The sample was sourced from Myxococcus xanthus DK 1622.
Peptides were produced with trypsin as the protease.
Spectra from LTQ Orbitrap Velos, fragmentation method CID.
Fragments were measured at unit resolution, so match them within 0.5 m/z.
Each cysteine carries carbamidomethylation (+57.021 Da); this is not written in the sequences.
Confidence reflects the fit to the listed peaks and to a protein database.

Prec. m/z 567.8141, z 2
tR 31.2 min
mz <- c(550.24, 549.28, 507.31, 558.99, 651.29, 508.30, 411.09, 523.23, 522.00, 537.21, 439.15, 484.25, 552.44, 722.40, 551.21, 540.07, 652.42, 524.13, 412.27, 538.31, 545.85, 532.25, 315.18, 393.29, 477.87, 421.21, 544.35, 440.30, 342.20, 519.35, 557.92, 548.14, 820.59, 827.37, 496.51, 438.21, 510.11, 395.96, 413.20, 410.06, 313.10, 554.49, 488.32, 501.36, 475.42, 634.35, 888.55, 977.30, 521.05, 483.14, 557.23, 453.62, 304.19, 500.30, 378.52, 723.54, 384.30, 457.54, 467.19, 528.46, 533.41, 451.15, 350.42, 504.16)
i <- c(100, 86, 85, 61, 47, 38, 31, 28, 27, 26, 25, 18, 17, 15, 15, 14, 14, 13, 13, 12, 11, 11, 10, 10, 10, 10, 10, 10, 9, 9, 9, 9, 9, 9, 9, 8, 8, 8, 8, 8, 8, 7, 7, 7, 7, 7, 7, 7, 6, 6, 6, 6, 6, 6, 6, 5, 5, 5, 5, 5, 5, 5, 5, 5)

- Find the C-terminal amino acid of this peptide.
  Residue: lysine (K).

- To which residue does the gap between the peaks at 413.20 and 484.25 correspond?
  Gap: 71.05 | Match: alanine (A) | Residue mass: 71.04

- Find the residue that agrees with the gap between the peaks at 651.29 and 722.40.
  The residue mass of alanine (A) is 71.04, which matches the gap of 71.11.

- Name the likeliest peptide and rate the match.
  AAAAQAPAPAPAK
Estimated probability: 0.99

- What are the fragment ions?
  315.18 -> y3, 413.20 -> b5, 467.19 -> b6-NH3, 483.14 -> y5, 484.25 -> b6, 532.25 -> y12²⁺, 558.99 -> precursor-H2O²⁺, 651.29 -> y7, 722.40 -> y8, 723.54 -> y8 13C

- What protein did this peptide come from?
  R3H domain-containing protein (MXAN_7508, Q1CVG2), residues 159 to 171.

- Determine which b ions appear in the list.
  b5 and b6.